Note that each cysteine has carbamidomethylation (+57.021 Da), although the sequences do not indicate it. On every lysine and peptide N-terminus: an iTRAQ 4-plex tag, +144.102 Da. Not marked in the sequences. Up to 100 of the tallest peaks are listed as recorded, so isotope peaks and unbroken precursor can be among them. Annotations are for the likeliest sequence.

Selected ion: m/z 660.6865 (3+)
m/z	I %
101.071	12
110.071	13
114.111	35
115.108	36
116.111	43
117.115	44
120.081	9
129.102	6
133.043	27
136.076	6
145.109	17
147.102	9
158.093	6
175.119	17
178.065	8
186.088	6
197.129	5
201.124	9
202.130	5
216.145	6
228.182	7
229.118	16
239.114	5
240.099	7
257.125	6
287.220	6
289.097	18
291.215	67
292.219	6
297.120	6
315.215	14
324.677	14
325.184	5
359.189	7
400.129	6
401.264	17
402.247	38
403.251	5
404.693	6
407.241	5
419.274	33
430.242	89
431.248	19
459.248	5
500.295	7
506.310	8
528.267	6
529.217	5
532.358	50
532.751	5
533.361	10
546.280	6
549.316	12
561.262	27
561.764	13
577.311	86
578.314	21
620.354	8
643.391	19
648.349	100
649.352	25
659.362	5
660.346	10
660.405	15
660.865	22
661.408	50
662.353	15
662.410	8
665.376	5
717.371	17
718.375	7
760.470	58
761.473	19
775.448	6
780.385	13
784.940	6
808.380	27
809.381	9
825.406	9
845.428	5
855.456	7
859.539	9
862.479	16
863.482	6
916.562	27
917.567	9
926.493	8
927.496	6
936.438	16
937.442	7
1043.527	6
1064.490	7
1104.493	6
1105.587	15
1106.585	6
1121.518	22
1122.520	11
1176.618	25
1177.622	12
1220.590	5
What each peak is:
- imm. Q, 101.07
- reporter, 114.11
- reporter, 115.11
- reporter, 116.11
- reporter, 117.12
- imm. F, 120.08
- imm. C(cam), 133.04
- tag ion, 145.11
- int QG-28, 158.09
- int QG, 186.09
- int LD-28, 201.12
- b1, 202.13
- int LD, 229.12
- int QQ, 257.13
- a2, 287.22
- int CQ, 289.10
- y1, 291.22
- y1 M+1, 292.22
- b2, 315.22
- y2-18, 401.26
- a3, 402.25
- a3 M+1, 403.25
- y2, 419.27
- b3, 430.24
- b3 M+1, 431.25
- y3, 532.36
- y3 M+1, 533.36
- a4, 549.32
- b4, 577.31
- b4 M+1, 578.31
- a5, 620.35
- y4-18, 643.39
- b5, 648.35
- b5 M+1, 649.35
- y5, 760.47
- y5 M+1, 761.47
- a6, 780.39
- b6, 808.38
- b6 M+1, 809.38
- y6, 859.54
- y7, 916.56
- y7 M+1, 917.57
- b7, 936.44
- b7 M+1, 937.44
- b8, 1064.49
- b9-17, 1104.49
- b9, 1121.52
- b9 M+1, 1122.52
- b10, 1220.59
Rank 1: GLDFACQQGVVELQK
Est. probability: 99%
Calculated mass: 1979.0390 Da | Bond coverage: 13 of 14 | Protein's organism: Mus musculus | Neutral mass: 1979.038 Da

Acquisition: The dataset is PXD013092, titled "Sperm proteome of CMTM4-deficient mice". Sample source (organism): Mus musculus. Conditions of this sample: material: sperm; itraq mix: Cmtm4 knockout and wild type. Proteolysis was carried out with trypsin. Measured on Q Exactive.